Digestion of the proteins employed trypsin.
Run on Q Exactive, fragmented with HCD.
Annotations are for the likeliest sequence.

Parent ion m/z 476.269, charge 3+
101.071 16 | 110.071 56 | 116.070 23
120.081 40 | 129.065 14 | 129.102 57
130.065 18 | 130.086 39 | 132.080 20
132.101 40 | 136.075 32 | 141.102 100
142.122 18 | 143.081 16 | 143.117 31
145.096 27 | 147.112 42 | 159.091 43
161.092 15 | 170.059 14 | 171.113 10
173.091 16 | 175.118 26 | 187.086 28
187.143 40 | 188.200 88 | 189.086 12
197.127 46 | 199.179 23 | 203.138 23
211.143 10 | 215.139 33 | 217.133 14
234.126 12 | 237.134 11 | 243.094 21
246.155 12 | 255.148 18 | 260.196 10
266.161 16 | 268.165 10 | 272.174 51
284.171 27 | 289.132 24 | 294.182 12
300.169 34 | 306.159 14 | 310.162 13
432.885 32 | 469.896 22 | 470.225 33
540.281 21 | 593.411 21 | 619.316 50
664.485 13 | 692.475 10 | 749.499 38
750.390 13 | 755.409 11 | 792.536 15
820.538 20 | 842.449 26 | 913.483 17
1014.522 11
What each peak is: 147.11 -> y1, 284.17 -> y2, 755.41 -> y7, 842.45 -> y8, 913.48 -> y9, 1014.52 -> y10, 300.17 -> b2, 129.10 -> y1-H2O, 130.09 -> y1-NH3, 266.16 -> y2-H2O, 272.17 -> a2, 110.07 -> Imm-H, 120.08 -> Imm-F, 159.09 -> Imm-W
What it could be:
- LWLTASGGPFLHK (99%)
PTMs: none
Theoretical neutral mass: 1425.7769 Da
Explained intensity: 28%
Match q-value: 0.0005
Precursor neutral mass: 1425.785 Da
Order taken from the database: L1-W2, G7-L11